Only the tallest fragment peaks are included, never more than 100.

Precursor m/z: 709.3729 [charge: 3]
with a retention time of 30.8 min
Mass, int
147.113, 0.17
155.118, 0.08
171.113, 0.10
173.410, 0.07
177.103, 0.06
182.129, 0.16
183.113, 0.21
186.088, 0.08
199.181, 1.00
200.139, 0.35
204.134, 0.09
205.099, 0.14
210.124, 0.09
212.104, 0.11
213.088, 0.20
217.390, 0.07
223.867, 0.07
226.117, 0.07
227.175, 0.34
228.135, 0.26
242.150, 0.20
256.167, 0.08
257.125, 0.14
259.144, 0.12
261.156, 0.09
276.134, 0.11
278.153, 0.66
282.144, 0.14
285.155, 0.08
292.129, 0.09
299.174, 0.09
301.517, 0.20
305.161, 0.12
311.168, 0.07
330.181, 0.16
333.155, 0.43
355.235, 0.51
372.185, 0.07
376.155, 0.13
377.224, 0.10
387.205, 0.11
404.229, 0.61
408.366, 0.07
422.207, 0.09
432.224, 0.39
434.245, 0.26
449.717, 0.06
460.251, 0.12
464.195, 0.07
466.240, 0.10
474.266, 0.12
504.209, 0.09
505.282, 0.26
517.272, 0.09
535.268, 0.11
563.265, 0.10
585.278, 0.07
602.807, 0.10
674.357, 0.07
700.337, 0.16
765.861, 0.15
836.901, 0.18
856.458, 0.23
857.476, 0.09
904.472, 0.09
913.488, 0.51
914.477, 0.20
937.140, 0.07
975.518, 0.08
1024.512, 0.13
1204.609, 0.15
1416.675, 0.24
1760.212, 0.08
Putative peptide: LIQVAANPDYQGPNK(cam)AQNK (confidence 70%)
Fragment assignments:
- y1, 147.11
- a2, 199.18
- b2, 227.18
- int VAA, 242.15
- int AAN, 257.13
- y2, 261.16
- int QVA, 299.17
- b3, 355.24
- y3-NH3, 372.19
- y4, 460.25
- int PDYQ, 504.21
- y10 2+, 602.81
- y12-NH3 2+, 700.34
- y13 2+, 765.86
- y15 2+, 836.90
- y7, 856.46
- y8, 913.49
- y9-NH3, 1024.51
- y10, 1204.61
- y12, 1416.68

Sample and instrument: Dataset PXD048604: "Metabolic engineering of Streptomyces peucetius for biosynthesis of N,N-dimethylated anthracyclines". The sample under study is from Streptomyces peucetius subsp. caesius. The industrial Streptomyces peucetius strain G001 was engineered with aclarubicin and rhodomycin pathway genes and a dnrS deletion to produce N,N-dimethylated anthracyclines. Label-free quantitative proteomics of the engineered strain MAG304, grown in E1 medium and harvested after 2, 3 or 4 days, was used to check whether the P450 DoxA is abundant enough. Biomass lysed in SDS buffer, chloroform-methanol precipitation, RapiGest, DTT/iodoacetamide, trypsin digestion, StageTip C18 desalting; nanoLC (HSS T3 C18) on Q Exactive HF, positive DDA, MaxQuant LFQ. Peptides were generated by digestion with trypsin. Setup: Q Exactive HF, HCD.